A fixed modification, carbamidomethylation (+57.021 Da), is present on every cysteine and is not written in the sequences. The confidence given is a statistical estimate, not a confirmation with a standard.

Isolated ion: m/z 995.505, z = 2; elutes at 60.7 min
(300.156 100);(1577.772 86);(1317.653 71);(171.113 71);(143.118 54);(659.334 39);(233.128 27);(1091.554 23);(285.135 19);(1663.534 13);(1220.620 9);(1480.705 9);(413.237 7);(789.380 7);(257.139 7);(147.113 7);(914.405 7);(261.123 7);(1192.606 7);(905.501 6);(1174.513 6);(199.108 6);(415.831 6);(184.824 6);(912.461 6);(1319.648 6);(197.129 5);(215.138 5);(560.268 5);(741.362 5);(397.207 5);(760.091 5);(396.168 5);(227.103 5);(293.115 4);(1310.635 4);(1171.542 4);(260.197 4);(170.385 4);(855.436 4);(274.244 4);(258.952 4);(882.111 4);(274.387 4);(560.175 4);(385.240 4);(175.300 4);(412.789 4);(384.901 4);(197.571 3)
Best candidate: AVEIPYPEGETSDVVSAVK [99%]
Mods: none
Chemical formula: C88H140N20O32
Monoisotopic mass: 1988.9943 Da
Cleavages seen: 9 of 18
From protein: Putative hydroxypyruvate isomerase (Gip, P36951)
Species: Drosophila melanogaster
Fragment ions: 143.12 [a2], 147.11 [y1], 171.11 [b2], 199.11 [internal PE-CO], 227.10 [internal PE], 233.13 [internal PY-CO], 261.12 [internal PY], 300.16 [b3], 413.24 [b4], 659.33 [y13++], 789.38 [y15++], 905.50 [y9], 1091.55 [y11], 1220.62 [y12], 1317.65 [y13], 1480.71 [y14], 1577.77 [y15]

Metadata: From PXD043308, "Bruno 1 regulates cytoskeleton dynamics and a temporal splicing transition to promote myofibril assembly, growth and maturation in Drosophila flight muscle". The sample material stems from Drosophila melanogaster. Sample conditions: material: flight muscle. Digestion protease: trypsin. Fragmentation by HCD; spectra measured on Q Exactive HF.